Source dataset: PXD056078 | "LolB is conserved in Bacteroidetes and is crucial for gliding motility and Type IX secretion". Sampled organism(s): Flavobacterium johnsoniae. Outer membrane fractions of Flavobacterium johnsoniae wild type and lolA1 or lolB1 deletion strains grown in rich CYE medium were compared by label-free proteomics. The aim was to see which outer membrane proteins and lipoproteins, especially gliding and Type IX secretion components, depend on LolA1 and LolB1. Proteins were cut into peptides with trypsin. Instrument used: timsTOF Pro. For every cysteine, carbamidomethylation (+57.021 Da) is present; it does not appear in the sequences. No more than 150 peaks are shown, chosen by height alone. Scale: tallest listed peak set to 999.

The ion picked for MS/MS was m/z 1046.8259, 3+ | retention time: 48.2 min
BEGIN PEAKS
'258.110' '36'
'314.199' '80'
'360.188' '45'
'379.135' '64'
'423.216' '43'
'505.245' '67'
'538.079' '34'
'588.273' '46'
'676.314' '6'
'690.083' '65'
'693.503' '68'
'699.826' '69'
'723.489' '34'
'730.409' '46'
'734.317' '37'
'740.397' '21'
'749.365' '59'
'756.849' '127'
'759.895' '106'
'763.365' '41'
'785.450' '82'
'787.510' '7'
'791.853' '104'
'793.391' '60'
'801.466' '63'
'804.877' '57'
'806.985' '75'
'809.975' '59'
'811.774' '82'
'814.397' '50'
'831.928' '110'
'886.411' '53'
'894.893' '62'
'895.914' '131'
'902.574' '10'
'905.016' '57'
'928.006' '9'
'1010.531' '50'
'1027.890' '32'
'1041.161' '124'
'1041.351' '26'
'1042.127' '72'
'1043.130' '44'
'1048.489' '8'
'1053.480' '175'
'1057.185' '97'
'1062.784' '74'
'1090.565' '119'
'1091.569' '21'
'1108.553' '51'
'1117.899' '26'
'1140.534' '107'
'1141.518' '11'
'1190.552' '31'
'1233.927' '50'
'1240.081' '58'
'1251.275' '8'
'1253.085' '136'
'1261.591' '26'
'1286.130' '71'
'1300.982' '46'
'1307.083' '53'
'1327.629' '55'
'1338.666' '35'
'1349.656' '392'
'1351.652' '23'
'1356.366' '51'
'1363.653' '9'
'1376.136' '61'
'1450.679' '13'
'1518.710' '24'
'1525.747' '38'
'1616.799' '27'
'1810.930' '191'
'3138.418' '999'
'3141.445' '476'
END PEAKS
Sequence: EQVEAM[Oxidation]GVHVGCVITYPDEFMILNENK
Conf.: 60%
Peak labels: 258.110: b2 | 730.409: y6 | 756.849: y12 2+ | 763.365: b14 2+ | 804.877: b15-H2O 2+ | 886.411: b16-H2O 2+ | 1041.161: prec-NH3 3+ | 1253.085: b22-NH3 2+ | 1261.591: b22 2+ | 1349.656: y11 | 1525.747: b14